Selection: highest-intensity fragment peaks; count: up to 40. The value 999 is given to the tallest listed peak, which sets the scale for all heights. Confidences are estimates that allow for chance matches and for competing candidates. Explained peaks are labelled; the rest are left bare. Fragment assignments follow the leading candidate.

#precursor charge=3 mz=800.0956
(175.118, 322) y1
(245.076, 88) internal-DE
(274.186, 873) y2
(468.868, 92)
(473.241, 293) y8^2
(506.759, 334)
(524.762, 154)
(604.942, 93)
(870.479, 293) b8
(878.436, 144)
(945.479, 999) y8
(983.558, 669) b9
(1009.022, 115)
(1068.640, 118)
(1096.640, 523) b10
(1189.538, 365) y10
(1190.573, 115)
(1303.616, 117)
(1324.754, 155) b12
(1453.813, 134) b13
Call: ALFGRPDLLLLDEPTNMLDVR (good)
Mods: none; Chemical formula: C107H176N28O32S; Mass error: -3.2 ppm; Bonds covered: 8 of 20; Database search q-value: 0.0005; Protein match: ATP-binding cassette sub-family F member 3 (abcf3.L, Q5XHC9); Residues: 343-363

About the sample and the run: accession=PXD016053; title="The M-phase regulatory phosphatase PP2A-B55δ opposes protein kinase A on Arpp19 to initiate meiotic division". The origin of the sample is Xenopus laevis. Proteins were subjected to digestion with trypsin. The instrument in this experiment was Q Exactive Plus.